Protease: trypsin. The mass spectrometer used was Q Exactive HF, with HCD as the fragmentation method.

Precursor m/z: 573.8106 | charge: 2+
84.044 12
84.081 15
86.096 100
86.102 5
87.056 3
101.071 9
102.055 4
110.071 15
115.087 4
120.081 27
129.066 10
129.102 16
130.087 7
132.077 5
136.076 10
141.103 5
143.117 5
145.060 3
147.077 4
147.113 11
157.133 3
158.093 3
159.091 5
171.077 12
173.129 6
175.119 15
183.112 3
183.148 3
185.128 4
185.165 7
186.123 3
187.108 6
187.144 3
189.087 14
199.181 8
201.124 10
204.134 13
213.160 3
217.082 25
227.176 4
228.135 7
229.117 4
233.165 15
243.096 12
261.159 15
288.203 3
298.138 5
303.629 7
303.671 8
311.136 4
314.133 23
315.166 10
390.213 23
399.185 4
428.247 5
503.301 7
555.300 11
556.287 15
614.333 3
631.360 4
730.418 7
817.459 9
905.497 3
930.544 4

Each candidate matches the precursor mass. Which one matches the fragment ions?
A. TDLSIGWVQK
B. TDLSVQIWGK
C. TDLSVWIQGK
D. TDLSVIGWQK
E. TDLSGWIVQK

B - TDLSVQIWGK.

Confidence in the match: confident, 99%
Peak labels:
147.113  y(1)
204.134  y(2)
390.213  y(3)
503.301  y(4)
631.360  y(5)
730.418  y(6)
817.459  y(7)
930.544  y(8)
217.082  b(2)
129.102  y(1)-H2O
130.087  y(1)-NH3
186.123  y(2)-H2O
187.108  y(2)-NH3
614.333  y(5)-NH3
399.185  b(4)-H2O
189.087  a(2)
315.166  internal-SVQ
428.247  internal-LSVQ
84.044  imm(Q-NH3)
84.081  imm(K-NH3)
86.096  imm(L/I)
101.071  imm(Q)
159.091  imm(W)